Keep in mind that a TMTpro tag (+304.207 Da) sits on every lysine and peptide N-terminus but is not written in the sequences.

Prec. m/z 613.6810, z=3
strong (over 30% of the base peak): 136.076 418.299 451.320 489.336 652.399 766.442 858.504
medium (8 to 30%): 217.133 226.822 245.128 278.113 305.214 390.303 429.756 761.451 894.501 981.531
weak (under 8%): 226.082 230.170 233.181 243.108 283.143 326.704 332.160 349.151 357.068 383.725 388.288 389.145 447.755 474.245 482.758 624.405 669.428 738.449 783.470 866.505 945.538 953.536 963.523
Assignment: LAYNQSPFYK (confidence 0.99)
Molecular formula: C75[13C]14H133N15[15N]4O22
Explained intensity: 88%
Bonds covered: 8 of 9
Source protein: Tryptophan 2,3-dioxygenase (kynA, Q6MM37)
Residues: 138-147
Protein's organism: Bdellovibrio bacteriovorus
Order not fixed by the main ion series: F8-Y9
Ion assignments: 489.34 b2 | 652.40 b3 | 451.32 y1 | 858.50 y4 | 418.30 b1 | 766.44 b4 | 136.08 imm. Y | 761.45 y3 | 217.13 internal-PF-CO | 245.13 internal-PF | 894.50 b5 | 278.11 internal-YN | 390.30 a1 | 305.21 whole tag | 429.76 y4^2 | 981.53 b6 | 624.41 a3 | 243.11 internal-NQ | 963.52 b6-H2O | 953.54 a6 | 945.54 y5 | 738.45 a4 | 866.51 a5 | 349.15 internal-AYN | 332.16 internal-SPF

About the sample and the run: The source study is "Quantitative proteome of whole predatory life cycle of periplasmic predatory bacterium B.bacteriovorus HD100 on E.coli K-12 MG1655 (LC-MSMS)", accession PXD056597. The biological source of the sample is Bdellovibrio bacteriovorus HD100. The sample: strain: HD100 and K-12 MG1655; material: cell pellet; genotype: wild type; medium: Ca/HEPES buffer. The peptides come from proteins digested with trypsin. Data acquired on Orbitrap Fusion Lumos.